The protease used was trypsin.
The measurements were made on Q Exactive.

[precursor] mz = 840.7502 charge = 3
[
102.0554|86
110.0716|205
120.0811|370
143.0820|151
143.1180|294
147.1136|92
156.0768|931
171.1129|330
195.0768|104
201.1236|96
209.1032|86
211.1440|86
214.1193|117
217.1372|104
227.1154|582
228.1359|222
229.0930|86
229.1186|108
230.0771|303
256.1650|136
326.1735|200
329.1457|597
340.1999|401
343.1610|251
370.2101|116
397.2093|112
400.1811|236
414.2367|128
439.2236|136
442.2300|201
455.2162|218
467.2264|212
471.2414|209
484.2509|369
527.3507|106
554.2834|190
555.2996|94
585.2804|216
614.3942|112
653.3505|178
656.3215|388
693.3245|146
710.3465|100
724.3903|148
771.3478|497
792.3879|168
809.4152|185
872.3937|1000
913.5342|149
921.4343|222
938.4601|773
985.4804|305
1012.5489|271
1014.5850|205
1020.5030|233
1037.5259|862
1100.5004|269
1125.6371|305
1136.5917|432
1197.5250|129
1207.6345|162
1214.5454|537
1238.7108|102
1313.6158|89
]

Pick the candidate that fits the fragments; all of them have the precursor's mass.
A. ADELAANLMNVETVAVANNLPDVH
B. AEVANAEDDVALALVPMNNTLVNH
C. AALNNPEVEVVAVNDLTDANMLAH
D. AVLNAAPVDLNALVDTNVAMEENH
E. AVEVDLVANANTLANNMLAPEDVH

AALNNPEVEVVAVNDLTDANMLAH, candidate C. Matching b and y ions: 2 for A, 1 for B, 22 for C, 2 for D and 2 for E.

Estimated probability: 0.99
Annotation:
y1 +H	156.0768
y2 +A	227.1154
y3 +L	340.1999
y4 +M	471.2414
y5 +N	585.2804
y6 +A	656.3215
y7 +D	771.3478
y8 +T	872.3937
y9 +L	985.4804
y10 +D	1100.5004
y11 +N	1214.5454
y12 +V	1313.6158
b2 +AA	143.0820
b3 +L	256.1650
b4 +N	370.2101
b5 +N	484.2509
b7 +PE	710.3465
b8 +V	809.4152
b9 +E	938.4601
b10 +V	1037.5259
b11 +V	1136.5917
b12 +A	1207.6345
y2-18	209.1032
y11-17	1197.5250
b5-17	467.2264
b7-17	693.3245
b8-17	792.3879
b9-17	921.4343
b10-17	1020.5030
internal-VA-28	143.1180
internal-VA	171.1129
internal-EV-28	201.1236
internal-VN	214.1193
internal-LN	228.1359
internal-NN	229.0930
internal-EV	229.1186
internal-ND	230.0771
internal-PEV	326.1735
internal-VND	329.1457
internal-NDL	343.1610
internal-AVND	400.1811
internal-VNDL	442.2300
internal-PEVE	455.2162
internal-PEVEV	554.2834
internal-PEVEVV	653.3505
immonium E	102.0554
immonium H	110.0716